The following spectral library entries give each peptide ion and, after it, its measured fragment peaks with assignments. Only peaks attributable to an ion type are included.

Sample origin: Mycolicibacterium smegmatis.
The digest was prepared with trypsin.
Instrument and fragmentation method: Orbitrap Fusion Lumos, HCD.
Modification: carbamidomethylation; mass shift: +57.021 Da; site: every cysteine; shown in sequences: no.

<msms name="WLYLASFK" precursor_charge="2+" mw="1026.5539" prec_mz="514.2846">
<masses>159.091 272.174 300.169 381.211 452.249 505.767 565.332 728.393 841.475</masses>
<heights>4191 7802 1783 1609 2119 2406 2778 9999 2888</heights>
<annotation>"imm. W" "a2+" "b2+" "y3+" "y4+" "prec-NH3++" "y5+" "y6+" "y7+"</annotation>
</msms>
Certainty: 0.99

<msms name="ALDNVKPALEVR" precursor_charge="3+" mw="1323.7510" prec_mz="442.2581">
<masses>157.133 175.118 185.128 228.169 230.076 274.186 329.144 343.160 403.229 406.752 411.224 570.819 627.358 684.401 812.496</masses>
<heights>4924 1127 1276 448 3430 1727 698 456 399 576 492 1911 616 9999 1302</heights>
<annotation>"a2+" "y1+" "b2+" "internal VK" "internal DN" "y2+" "internal DNV" "internal LDN" "y3+" "y7++" "internal PALE" "y10++" "y11++" "y6+" "y7+"</annotation>
</msms>
Certainty: 0.99

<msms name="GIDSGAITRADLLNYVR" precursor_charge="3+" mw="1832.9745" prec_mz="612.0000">
<masses>157.132 171.112 175.070 175.118 185.127 203.065 268.128 286.138 331.123 437.249 501.230 551.291 560.317 664.373 667.381 702.899 731.410 774.925 823.434 832.439 963.521 1057.522 1203.642</masses>
<heights>104 989 124 416 139 209 133 435 139 165 118 402 104 305 1277 1120 2617 4082 1113 9999 200 127 113</heights>
<annotation>"internal AI-CO" "b2+" "internal DS-CO" "y1+" "internal AI" "internal DS" "b3-H2O+" "b3+" "internal DSGA" "y3+" "b6+" "y4+" "y9++" "y5+" "y11++" "y12++" "y13++" "y14++" "y15-H2O++" "y15++" "y8+" "b11+" "y10-NH3+"</annotation>
</msms>
Certainty: 0.99

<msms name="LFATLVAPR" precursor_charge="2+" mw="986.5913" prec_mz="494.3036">
<masses>120.080 185.164 213.159 233.163 261.158 343.208 442.274 555.358 656.406 709.430 727.443 874.508</masses>
<heights>3527 4963 1501 8046 3628 1736 5327 2427 3964 1105 9999 1841</heights>
<annotation>"imm. F" "internal LV-CO" "internal LV" "a2+" "b2+" "y3+" "y4+" "y5+" "y6+" "y7-H2O+" "y7+" "y8+"</annotation>
</msms>
Certainty: 0.99

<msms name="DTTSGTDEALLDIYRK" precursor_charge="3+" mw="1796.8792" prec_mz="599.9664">
<masses>189.086 199.070 217.081 300.118 303.213 316.113 361.134 387.149 404.239 460.779 466.275 579.359 668.856 694.385 697.367 740.883 791.406 807.468 920.552 991.588 1102.616 1120.629 1235.658</masses>
<heights>8251 2788 3669 3432 629 809 569 981 1431 865 2629 4287 2262 8608 7514 9999 7719 8056 4284 2827 310 1487 834</heights>
<annotation>"a2+" "b2-H2O+" "b2+" "b3-H2O+" "y2+" "internal DEA" "internal SGTD" "b4-H2O+" "y6++" "y7++" "y3+" "y4+" "y11++" "y5+" "y12++" "y13++" "y14++" "y6+" "y7+" "y8+" "y9-H2O+" "y9+" "y10+"</annotation>
</msms>
Certainty: 0.99

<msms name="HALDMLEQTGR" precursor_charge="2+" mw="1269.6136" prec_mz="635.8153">
<masses>181.108 209.102 304.175 590.284 626.809 834.411 949.433 1062.519 1133.556</masses>
<heights>2666 9529 2460 2115 1893 2844 3464 9999 2629</heights>
<annotation>"a2+" "b2+" "b3-H2O+" "y5+" "prec-H2O++" "y7+" "y8+" "y9+" "y10+"</annotation>
</msms>
Certainty: 0.99